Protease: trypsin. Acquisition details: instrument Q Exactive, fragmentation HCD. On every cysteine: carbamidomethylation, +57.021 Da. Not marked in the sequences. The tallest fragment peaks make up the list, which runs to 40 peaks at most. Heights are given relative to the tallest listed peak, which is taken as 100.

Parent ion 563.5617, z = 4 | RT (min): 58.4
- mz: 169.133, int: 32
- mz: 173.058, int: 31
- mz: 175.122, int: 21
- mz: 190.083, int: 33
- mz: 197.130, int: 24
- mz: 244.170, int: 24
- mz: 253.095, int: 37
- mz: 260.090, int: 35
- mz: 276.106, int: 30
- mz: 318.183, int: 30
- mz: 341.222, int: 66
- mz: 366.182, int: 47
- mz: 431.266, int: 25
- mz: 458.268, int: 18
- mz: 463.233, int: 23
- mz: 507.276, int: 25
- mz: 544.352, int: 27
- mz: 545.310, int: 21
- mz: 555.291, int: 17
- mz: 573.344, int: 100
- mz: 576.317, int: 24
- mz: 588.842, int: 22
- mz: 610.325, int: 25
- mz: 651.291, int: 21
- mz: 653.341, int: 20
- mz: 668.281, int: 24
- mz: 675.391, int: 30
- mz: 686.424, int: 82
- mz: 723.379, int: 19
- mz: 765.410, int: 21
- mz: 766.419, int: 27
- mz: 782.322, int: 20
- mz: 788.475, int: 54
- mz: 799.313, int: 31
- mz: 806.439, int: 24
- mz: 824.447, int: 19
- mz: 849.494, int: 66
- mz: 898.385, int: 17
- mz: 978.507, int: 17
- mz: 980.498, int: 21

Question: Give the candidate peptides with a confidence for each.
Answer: {"DHIPITDSPVVVQQHMLPPK": "high"}

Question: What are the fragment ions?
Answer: y2 +PK 244.170; y3 +P 341.222; y10²⁺ 588.842; y12³⁺ +PV 458.268; b2 +DH 253.095; b3 +I 366.182; b4 +P 463.233; b5 +I 576.317; b14²⁺ 765.410

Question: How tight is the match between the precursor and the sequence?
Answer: The theoretical m/z is 563.5530, which gives an error of +15.4 ppm.

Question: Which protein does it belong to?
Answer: Nuclear pore complex protein Nup155 (NUP155, O75694), residues 479 to 498.